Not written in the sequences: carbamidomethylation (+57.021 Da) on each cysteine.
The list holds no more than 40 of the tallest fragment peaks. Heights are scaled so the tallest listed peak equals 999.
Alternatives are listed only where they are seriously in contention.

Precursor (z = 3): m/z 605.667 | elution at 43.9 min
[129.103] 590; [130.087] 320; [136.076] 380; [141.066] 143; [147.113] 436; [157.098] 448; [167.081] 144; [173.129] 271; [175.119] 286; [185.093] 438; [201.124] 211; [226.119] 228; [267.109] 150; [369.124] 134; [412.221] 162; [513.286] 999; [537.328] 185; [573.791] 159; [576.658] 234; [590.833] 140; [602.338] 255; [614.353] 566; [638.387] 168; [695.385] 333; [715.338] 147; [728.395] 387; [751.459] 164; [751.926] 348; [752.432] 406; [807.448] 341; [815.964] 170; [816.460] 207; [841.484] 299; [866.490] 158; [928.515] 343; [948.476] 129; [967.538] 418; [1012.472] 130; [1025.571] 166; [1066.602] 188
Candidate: SPQLSVHVTDLTHRPK
Est. probability: 99%
Other contenders: none
Formula: C79H131N25O24
Share of listed intensity explained: 51%
Protein match: Myeloid cell surface antigen CD33 (CD33, P20138)
Protein positions: 131-146
Precursor neutral mass: 1813.979 Da
Residues the ladder does not order: S5-V6, L11-T12, H13-P15
What each peak is:
[129.103] 590 [y1-H2O]; [130.087] 320 [y1-NH3]; [136.076] 380 [unknown]; [141.066] 143 [unknown]; [147.113] 436 [y1]; [157.098] 448 [a2]; [167.081] 144 [b2-H2O]; [173.129] 271 [unknown]; [175.119] 286 [unknown]; [185.093] 438 [b2]; [201.124] 211 [unknown]; [226.119] 228 [unknown]; [267.109] 150 [unknown]; [369.124] 134 [unknown]; [412.221] 162 [unknown]; [513.286] 999 [unknown]; [537.328] 185 [y4]; [573.791] 159 [unknown]; [576.658] 234 [y15(3+)]; [590.833] 140 [unknown]; [602.338] 255 [y10(2+)]; [614.353] 566 [unknown]; [638.387] 168 [unknown]; [695.385] 333 [y12(2+)]; [715.338] 147 [unknown]; [728.395] 387 [unknown]; [751.459] 164 [y6]; [751.926] 348 [y13(2+)]; [752.432] 406 [y13(2+) 13C]; [807.448] 341 [y14-NH3(2+)]; [815.964] 170 [y14(2+)]; [816.460] 207 [y14(2+) 13C]; [841.484] 299 [unknown]; [866.490] 158 [y7]; [928.515] 343 [unknown]; [948.476] 129 [unknown]; [967.538] 418 [y8]; [1012.472] 130 [unknown]; [1025.571] 166 [unknown]; [1066.602] 188 [y9]
Likely also present: ADPSLNPEQLK, charge 2, m/z 606.32; its peaks: y5 614.353, y6 728.395, y7 841.484, y8 928.515, y9 1025.571

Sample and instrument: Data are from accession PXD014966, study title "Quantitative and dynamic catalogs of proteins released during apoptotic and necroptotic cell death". Sample: Homo sapiens. Conditions of this sample: treatment: vehicle (DMSO); time: 7 h; method: label-free. The enzyme used for digestion was trypsin. The spectra were recorded with HCD fragmentation.